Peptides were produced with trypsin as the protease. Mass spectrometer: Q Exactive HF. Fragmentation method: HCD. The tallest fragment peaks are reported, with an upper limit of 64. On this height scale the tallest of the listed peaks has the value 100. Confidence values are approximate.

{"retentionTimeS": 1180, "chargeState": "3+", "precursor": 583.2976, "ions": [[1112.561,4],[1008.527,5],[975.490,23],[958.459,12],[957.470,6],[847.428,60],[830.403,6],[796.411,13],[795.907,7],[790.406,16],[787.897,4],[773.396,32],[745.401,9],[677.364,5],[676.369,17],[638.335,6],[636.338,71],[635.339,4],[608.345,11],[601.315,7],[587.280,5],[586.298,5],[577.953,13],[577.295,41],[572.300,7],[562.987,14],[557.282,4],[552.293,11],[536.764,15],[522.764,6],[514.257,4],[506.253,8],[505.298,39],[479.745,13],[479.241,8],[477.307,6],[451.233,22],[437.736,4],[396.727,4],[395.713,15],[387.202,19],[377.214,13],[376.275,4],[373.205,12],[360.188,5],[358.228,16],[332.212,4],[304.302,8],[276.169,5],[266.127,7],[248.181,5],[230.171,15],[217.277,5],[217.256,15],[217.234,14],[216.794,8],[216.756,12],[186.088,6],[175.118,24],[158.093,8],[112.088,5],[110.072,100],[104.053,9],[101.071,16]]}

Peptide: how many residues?
Residues: 13.

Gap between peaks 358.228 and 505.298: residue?
The interval measures 147.070 and matches phenylalanine (F), residue mass 147.068.

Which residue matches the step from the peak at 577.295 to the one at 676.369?
The residue mass of valine (V) is 99.068, which matches the gap of 99.074.

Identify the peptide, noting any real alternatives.
[+229.1629]-QFMHQGNVAETTR
Confidence in the match: 0.99

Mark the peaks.
immonium Q = 101.071; immonium M = 104.053; immonium H = 110.072; immonium R-NH3 = 112.088; y1-NH3 = 158.093; y1 = 175.118; internal QG = 186.088; whole tag = 230.171; internal HQ = 266.127; y2 = 276.169; b1 = 358.228; y3-NH3 = 360.188; y3 = 377.214; b4^2 = 387.202; y7^2 = 395.713; b5^2 = 451.233; a2 = 477.307; y9-H2O^2 = 479.241; b6^2 = 479.745; b2 = 505.298; y4 = 506.253; b7^2 = 536.764; y5 = 577.295; b8^2 = 586.298; a3 = 608.345; b3 = 636.338; y6 = 676.369; a4 = 745.401; b4 = 773.396; y7 = 790.406; y8-NH3 = 830.403; y8 = 847.428; y9-H2O = 957.470; y9 = 975.490; y10 = 1112.561